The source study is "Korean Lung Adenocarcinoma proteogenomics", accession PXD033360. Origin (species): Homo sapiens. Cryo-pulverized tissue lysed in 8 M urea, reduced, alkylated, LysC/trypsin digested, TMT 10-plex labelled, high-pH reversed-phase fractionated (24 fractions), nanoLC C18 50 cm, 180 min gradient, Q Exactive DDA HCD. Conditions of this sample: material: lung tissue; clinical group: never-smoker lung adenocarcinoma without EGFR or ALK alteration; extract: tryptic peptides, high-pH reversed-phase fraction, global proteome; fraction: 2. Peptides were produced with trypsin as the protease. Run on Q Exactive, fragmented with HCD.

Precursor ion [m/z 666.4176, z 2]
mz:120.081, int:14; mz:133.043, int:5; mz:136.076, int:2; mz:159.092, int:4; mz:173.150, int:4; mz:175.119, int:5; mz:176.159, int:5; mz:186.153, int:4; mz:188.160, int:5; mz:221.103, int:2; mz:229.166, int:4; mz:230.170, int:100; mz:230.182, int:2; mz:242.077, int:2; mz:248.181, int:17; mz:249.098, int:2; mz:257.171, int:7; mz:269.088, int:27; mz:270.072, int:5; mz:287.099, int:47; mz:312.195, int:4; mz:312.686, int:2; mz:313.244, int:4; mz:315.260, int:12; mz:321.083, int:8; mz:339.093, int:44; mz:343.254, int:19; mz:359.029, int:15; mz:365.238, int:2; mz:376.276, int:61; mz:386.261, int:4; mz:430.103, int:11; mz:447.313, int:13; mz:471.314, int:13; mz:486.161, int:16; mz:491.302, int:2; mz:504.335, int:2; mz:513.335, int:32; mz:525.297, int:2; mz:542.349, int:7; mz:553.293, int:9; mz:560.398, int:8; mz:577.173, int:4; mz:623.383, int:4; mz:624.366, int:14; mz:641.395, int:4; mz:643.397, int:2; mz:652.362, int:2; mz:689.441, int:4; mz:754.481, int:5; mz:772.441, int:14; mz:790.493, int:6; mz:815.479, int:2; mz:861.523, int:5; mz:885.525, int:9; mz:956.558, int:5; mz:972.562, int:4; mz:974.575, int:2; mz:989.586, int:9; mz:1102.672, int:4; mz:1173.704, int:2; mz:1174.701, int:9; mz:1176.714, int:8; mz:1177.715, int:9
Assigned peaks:
ion	m/z
y1 +K(tmt)	376.276
y2 +A	447.313
y3 +I	560.398
y4 +E	689.441
y5 +T	790.493
y6 +A	861.523
y7 +Q	989.586
b1 +(tmt)-I	343.254
b2 +Q	471.314
b3 +A	542.349
b4 +T	643.397
b5 +E	772.441
b6 +I	885.525
b7 +A	956.558
y7-NH3	972.562
a1	315.260
cleaved tag	230.170
ID: (tmt)-IQATEIAK(tmt) (near certain)
Formula: C54[13C]8H108N12[15N]2O17
Monoisotopic mass: 1330.8226 Da
Precursor error: -1.5 ppm
Explained intensity: 42%
Bond coverage: 7 of 7
Protein's organism: Homo sapiens
Residues whose order the peaks leave open: none